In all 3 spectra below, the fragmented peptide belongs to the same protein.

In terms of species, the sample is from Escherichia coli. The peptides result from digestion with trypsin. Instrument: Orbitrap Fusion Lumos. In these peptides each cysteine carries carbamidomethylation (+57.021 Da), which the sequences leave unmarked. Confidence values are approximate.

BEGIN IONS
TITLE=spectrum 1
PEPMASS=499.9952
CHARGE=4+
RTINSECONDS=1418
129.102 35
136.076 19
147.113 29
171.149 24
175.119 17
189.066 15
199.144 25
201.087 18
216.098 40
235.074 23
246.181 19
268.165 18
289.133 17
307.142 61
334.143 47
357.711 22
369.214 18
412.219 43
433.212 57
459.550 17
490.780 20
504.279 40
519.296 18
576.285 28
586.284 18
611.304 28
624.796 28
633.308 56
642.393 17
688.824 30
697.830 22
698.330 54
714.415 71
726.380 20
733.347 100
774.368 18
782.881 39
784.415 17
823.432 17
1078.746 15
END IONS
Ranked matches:
1. M[Oxidation]SVVVAENTEHHQLVCK (0.99)
Annotation: 129.102 = y1-H2O, 147.113 = y1, 171.149 = int(VV-CO), 199.144 = int(VV), 201.087 = int(AE), 216.098 = int(NT), 235.074 = b2, 289.133 = y2-H2O, 307.142 = y2, 334.143 = b3, 369.214 = b4-CH4SO, 433.212 = b4, 519.296 = y4, 576.285 = y9 2+, 624.796 = y10-NH3 2+, 633.308 = y10 2+, 688.824 = y11-H2O 2+, 697.830 = y11 2+, 733.347 = y12 2+, 774.368 = y13-NH3 2+, 782.881 = y13 2+, 784.415 = y6

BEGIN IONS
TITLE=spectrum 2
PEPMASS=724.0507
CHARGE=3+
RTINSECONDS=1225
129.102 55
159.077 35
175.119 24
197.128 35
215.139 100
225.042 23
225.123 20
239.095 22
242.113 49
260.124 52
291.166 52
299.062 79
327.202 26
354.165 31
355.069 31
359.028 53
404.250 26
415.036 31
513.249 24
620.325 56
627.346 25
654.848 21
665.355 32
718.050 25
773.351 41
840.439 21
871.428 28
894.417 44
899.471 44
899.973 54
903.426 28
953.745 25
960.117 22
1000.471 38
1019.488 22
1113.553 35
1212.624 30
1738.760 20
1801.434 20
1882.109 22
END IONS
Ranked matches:
1. TGTLTQDKIVLENHTDISGK (0.99)
Annotation: 129.102 = y1-H2O, 159.077 = b2, 242.113 = b3-H2O, 260.124 = b3, 291.166 = y3, 404.250 = y4, 620.325 = y6, 654.848 = y12-NH3 2+, 718.050 = prec-H2O 3+, 840.439 = y15-NH3 2+, 871.428 = y8, 899.471 = y16 2+, 899.973 = y16 2+ iso1, 1000.471 = y9, 1113.553 = y10, 1212.624 = y11

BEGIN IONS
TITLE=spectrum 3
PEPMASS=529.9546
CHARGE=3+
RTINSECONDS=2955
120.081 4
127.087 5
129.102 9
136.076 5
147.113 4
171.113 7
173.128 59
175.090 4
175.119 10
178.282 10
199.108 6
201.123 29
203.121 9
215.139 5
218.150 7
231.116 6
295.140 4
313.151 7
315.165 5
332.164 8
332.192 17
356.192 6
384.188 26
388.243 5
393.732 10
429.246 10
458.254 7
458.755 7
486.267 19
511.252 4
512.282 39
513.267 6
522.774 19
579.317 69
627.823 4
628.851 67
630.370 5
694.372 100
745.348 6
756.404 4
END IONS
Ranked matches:
1. SLMVLEEGVIEGRR (0.99)
Annotation: 173.128 = a2, 175.119 = y1, 201.123 = b2, 203.121 = int(MV-CO), 231.116 = int(MV), 332.164 = b3, 388.243 = y3, 393.732 = y7 2+, 458.254 = y8 2+, 458.755 = y8 2+ iso1, 522.774 = y9 2+, 579.317 = y10 2+, 628.851 = y11 2+, 630.370 = y5, 694.372 = y12 2+

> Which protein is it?
Magnesium-transporting ATPase, P-type 1 (mgtA, P0ABB9).

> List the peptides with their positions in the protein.
TGTLTQDKIVLENHTDISGK (375-394), MSVVVAENTEHHQLVCK (452-468), SLMVLEEGVIEGRR (677-690).

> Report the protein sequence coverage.
Together they cover 51 out of 898 residues (6%).